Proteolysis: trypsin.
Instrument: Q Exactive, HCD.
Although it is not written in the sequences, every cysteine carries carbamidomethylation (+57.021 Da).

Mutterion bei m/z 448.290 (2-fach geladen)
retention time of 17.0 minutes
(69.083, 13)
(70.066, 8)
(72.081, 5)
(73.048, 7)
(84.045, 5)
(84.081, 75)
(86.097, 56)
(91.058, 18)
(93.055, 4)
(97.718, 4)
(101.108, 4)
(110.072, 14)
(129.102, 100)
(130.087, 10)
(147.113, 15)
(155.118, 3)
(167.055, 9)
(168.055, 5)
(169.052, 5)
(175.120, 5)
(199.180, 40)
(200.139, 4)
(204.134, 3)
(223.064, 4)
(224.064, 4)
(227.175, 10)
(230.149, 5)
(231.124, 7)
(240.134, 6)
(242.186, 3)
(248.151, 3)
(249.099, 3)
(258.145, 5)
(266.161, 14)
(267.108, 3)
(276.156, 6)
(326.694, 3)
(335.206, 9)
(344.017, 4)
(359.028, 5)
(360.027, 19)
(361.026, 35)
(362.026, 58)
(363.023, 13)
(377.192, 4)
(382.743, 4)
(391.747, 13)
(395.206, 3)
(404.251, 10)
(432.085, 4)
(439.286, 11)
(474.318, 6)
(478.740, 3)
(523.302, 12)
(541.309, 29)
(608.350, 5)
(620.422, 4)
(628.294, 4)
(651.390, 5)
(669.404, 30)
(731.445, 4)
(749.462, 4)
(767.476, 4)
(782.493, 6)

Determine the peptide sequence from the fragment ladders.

Converting the precursor at m/z 448.290 (2+) to neutral mass gives 894.565 Da.

y ions read from the C-terminal end; the starting point is water plus a proton (19.018):
y1 147.113: +128.095 = K
y2 276.156: +129.043 = E
y3 404.251: +128.095 = K
y4 541.309: +137.058 = H
y5 669.404: +128.095 = K
y6 782.493: +113.089 = L/I
Whole peptide (MH+) minus the last y ion: 113.08 = L/I

b ladder from the N-terminus, baseline proton = 1.007:
b2 227.175: +226.168 = a gap consistent with L/I + L/I
b? 620.422: +393.247 = residues not identified by this step
b? 749.462: +129.040 = E
MH+ - H2O - last b ion: 128.10 = K

The matched sequence, LLKHKEK, has a theoretical mass of 894.565 Da. The steps do not tell L from I, so the letters chosen there are not shown by the ladders.

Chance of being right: 99%
Peak labels: 84.045 (imm(E-H2O)) | 84.081 (imm(K-NH3)) | 86.097 (imm(L/I)) | 101.108 (imm(K)) | 110.072 (imm(H)) | 129.102 (y1-H2O+) | 130.087 (y1-NH3+) | 147.113 (y1+) | 199.180 (a2+) | 227.175 (b2+) | 258.145 (y2-H2O+) | 276.156 (y2+) | 326.694 (y5-NH3++) | 335.206 (y5++) | 377.192 (internal HKE-H2O) | 382.743 (y6-H2O++) | 391.747 (y6++) | 395.206 (internal HKE) | 404.251 (y3+) | 439.286 (p-H2O++) | 474.318 (b4-H2O+) | 523.302 (y4-H2O+) | 541.309 (y4+) | 620.422 (b5+) | 651.390 (y5-H2O+) | 669.404 (y5+) | 749.462 (b6+) | 782.493 (y6+)